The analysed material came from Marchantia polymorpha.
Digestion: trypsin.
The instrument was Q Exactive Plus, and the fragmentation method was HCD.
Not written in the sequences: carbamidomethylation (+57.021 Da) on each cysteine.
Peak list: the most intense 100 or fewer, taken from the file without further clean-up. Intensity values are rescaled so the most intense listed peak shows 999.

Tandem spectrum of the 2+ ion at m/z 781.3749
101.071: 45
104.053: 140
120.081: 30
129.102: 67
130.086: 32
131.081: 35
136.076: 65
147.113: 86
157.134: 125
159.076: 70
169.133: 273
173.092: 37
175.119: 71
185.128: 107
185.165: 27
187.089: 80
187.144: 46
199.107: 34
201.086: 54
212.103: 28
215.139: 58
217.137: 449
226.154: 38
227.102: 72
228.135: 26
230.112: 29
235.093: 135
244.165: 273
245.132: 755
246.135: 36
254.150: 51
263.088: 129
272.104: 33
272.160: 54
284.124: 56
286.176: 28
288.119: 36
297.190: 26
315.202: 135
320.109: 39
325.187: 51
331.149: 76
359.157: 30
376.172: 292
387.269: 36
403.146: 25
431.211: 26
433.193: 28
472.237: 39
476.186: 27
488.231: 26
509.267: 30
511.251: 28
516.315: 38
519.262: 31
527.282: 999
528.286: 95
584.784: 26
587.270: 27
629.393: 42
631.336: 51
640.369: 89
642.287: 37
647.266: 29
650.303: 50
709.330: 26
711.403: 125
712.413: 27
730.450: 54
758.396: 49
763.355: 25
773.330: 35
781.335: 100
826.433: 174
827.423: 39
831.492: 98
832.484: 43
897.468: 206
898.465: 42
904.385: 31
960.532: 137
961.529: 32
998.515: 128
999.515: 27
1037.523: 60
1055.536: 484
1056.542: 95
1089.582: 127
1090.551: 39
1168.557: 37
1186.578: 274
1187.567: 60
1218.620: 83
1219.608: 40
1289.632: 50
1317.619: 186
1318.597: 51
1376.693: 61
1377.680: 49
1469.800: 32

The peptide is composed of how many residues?
It has 15 residues.

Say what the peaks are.
147.113 → y1
244.165 → y2
315.202 → y3
527.282 → y5
640.369 → y6
711.403 → y7
826.433 → y8
897.468 → y9
998.515 → y10
1055.536 → y11
1186.578 → y12
1317.619 → y13
245.132 → b2
376.172 → b3
129.102 → y1-H2O
130.086 → y1-NH3
226.154 → y2-H2O
297.190 → y3-H2O
509.267 → y5-H2O
1037.523 → y11-H2O
519.262 → y11-H2O++
1168.557 → y12-H2O
584.784 → y12-H2O++
650.303 → y13-H2O++
647.266 → b6-H2O
217.137 → a2
131.081 → int GT-CO
157.134 → int AI-CO
159.076 → int GT
173.092 → int TA
185.128 → int AI
212.103 → int GTA-H2O
230.112 → int GTA
235.093 → int MM-CO
263.088 → int MM
284.124 → int PDA
288.119 → int TAD
320.109 → int MMG
359.157 → int TADA
104.053 → imm(M)
246.135 → b2 isotope
528.286 → y5 isotope
712.413 → y7 isotope
898.465 → y9 isotope
999.515 → y10 isotope
1056.542 → y11 isotope

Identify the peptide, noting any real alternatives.
LMMMGTADAIPDAPK (0.99)